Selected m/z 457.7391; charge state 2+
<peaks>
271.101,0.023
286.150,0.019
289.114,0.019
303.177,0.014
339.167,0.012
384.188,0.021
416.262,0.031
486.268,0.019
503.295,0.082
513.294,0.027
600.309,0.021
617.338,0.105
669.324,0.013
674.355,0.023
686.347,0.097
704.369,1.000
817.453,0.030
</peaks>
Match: ASGNAPELR
Assignment confidence: 60%
Annotation: no ion series assigned

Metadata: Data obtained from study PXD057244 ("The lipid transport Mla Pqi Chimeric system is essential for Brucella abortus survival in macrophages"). The sample was prepared from Brucella abortus. Experimental condition: material: cell lysate; extract: Strep-tag affinity pull-down of MpcA (MagStrep XT beads). Digestion was done with trypsin. MS/MS acquired on timsTOF Pro.